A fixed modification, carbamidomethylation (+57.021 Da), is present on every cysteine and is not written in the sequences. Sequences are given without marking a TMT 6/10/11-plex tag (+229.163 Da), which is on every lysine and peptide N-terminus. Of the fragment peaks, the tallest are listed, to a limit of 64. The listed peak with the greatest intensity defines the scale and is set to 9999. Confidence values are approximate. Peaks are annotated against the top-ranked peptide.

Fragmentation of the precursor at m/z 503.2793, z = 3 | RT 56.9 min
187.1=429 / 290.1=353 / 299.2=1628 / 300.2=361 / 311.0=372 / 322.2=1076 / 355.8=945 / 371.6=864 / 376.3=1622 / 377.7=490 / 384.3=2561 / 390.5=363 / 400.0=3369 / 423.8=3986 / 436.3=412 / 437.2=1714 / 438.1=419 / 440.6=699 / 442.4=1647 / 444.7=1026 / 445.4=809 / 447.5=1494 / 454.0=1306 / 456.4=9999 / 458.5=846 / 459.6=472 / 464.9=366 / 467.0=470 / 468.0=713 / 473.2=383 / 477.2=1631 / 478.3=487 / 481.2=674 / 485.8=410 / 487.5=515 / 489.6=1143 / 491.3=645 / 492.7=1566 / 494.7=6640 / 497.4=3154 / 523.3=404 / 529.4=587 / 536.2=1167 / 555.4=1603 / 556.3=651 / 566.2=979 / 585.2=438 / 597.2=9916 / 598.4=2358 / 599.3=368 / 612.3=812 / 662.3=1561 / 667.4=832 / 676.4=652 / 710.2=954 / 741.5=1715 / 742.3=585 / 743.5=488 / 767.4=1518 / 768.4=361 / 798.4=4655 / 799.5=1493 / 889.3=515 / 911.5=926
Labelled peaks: {"322.2": "y2", "437.2": "y3", "597.2": "y4", "299.2": "y4++", "710.2": "y5", "355.8": "y5++", "767.4": "y6", "384.3": "y6++", "477.2": "y8++", "442.4": "b2", "555.4": "b3", "741.5": "b5", "798.4": "b6", "400.0": "b6++", "911.5": "b7", "456.4": "b7++", "536.2": "b8++", "667.4": "b10++", "447.5": "b7-H2O++", "497.4": "parent-H2O+++", "438.1": "y3 isotope", "556.3": "b3 isotope", "598.4": "y4 isotope", "742.3": "b5 isotope", "768.4": "y6 isotope", "799.5": "b6 isotope"}
Possible sequences:
1) LVLGEGLCDFR (very likely)
Mods: only the fixed ones; Error: +6.2 ppm; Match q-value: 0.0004; Protein's organism: Homo sapiens; Neutral mass: 1506.816 Da; Order not fixed by the main ion series: L1-V2, G4-E5

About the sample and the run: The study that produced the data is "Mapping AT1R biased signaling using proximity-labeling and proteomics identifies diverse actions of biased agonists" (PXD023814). organism=Homo sapiens. Recorded for this sample: material: cells (streptavidin-enriched proximity-labeled proteins); genotype: doxycycline-inducible AT1R-APEX overexpression; extract: biotin-streptavidin enrichment; method: TMT multiplexed labeling, Orbitrap. The enzyme used for digestion was trypsin. Fragmented by CID. Expect fragment mass errors of up to 0.5 m/z.